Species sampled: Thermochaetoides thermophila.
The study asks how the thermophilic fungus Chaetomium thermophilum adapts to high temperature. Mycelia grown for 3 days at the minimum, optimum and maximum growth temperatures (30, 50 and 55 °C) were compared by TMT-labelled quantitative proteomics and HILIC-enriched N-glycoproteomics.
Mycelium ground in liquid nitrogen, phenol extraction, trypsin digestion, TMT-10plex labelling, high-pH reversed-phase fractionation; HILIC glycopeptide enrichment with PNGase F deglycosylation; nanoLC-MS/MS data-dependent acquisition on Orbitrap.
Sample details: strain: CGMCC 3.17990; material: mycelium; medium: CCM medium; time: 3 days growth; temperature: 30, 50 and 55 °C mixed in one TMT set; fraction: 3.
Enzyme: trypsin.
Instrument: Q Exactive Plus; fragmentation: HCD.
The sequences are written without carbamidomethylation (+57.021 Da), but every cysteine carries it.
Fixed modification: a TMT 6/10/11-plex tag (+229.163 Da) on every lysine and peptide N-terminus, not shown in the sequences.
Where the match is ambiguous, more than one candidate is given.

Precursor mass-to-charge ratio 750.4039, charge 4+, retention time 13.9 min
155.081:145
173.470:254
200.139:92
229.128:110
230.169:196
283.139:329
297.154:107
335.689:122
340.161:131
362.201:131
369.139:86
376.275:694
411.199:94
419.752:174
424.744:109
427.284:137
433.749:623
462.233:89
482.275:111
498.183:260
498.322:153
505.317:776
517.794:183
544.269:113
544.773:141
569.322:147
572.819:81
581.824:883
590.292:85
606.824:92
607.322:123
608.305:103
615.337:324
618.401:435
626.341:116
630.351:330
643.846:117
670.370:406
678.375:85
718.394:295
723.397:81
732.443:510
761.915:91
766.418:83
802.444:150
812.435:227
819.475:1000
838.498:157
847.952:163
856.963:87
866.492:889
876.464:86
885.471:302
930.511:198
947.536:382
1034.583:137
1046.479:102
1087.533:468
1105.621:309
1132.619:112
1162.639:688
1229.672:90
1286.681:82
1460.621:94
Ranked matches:
#1 TTHTPVPAAGPPPSTAGPGQQSNLEK | confident
Modifications: only the fixed ones | Formula: C125[13C]8H214N34[15N]2O42 | Precursor error: -2.0 ppm | Cleavages seen: 17 of 25 | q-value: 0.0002
Explained peaks: 376.275 = y1+, 505.317 = y2+, 618.401 = y3+, 732.443 = y4+, 819.475 = y5+, 947.536 = y6+, 1132.619 = y8+, 1229.672 = y9+, 615.337 = y9++, 1286.681 = y10+, 643.846 = y10++, 569.322 = b3+, 670.370 = b4+, 335.689 = b4++, 866.492 = b6+, 433.749 = b6++, 482.275 = b7++, 1034.583 = b8+, 517.794 = b8++, 1105.621 = b9+, 1162.639 = b10+, 581.824 = b10++, 630.351 = b11++, 856.963 = b16++, 885.471 = b17++, 802.444 = y5-NH3+, 930.511 = y6-NH3+, 606.824 = y9-NH3++, 424.744 = b6-H2O++, 572.819 = b10-H2O++, 718.394 = b13-H2O++, 761.915 = b14-H2O++, 812.435 = b15-H2O++, 847.952 = b16-H2O++, 876.464 = b17-H2O++, 838.498 = a6+, 155.081 = int. GP, 283.139 = int. PGQ, 297.154 = int. PAAG, 340.161 = int. THT, 411.199 = int. PGQQ, 230.169 = intact tag, 607.322 = y9-NH3++ 13C